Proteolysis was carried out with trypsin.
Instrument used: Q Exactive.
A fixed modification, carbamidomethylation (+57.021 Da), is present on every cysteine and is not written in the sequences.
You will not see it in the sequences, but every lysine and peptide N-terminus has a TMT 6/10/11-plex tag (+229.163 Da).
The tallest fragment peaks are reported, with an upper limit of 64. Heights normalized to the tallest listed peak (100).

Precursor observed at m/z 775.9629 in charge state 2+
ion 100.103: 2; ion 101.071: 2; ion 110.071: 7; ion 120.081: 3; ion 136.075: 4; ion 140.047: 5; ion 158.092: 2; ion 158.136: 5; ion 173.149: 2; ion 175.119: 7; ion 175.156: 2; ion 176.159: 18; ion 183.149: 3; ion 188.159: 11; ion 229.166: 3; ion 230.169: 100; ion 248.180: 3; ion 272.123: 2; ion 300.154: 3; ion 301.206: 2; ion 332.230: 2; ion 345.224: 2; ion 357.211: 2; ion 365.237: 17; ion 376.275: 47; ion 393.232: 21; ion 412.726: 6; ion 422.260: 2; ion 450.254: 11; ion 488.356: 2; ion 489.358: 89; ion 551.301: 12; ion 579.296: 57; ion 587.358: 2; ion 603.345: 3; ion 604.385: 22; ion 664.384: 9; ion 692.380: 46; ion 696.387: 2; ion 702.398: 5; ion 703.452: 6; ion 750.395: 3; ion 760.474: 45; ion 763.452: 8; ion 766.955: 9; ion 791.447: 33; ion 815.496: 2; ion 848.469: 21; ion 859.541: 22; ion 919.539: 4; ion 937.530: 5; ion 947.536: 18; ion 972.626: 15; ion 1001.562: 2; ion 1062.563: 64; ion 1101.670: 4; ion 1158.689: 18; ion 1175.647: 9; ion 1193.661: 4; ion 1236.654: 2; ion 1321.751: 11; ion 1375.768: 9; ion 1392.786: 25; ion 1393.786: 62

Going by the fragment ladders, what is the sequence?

The uncharged mass of the precursor at m/z 775.9629 (2+) is 1549.911 Da.

y series read C-terminus first; origin at water plus a proton (19.018):
y1 376.275: +357.257 = K(+229.16)
y2 489.358: +113.083 = L/I
y3 604.385: +115.027 = D
y4 703.452: +99.067 = V
y5 760.474: +57.022 = G
y6 859.541: +99.067 = V
y7 972.626: +113.085 = L/I
y8 1101.670: +129.044 = E
y9 1158.689: +57.019 = G
Step from the final y ion to the whole peptide (MH+): 392.23 = Y with the terminal +229.16

Series: b; read from: N-terminus; start: a proton (1.007):
b1 393.232: +392.225 = Y with the terminal +229.16
b2 450.254: +57.022 = G
b3 579.296: +129.042 = E
b4 692.380: +113.084 = L/I
b5 791.447: +99.067 = V
b6 848.469: +57.022 = G
b7 947.536: +99.067 = V
b8 1062.563: +115.027 = D
b9 1175.647: +113.084 = L/I
Subtracting water and the last b ion from MH+: 357.26 = K(+229.16)

The matched sequence, YGELVGVDIK, has a theoretical mass of 1549.912 Da. These steps cannot tell L from I.

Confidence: 99%
Peaks accounted for:
mz,ion
376.275,y1
489.358,y2
604.385,y3
703.452,y4
760.474,y5
859.541,y6
972.626,y7
1101.670,y8
1158.689,y9
393.232,b1
450.254,b2
579.296,b3
692.380,b4
791.447,b5
848.469,b6
947.536,b7
1062.563,b8
1175.647,b9
587.358,y3-NH3
365.237,a1
422.260,a2
551.301,a3
664.384,a4
763.452,a5
919.539,a7
766.955,precursor-H2O++
272.123,internal GVD
300.154,internal GEL
136.075,Imm-Y
230.169,tag ion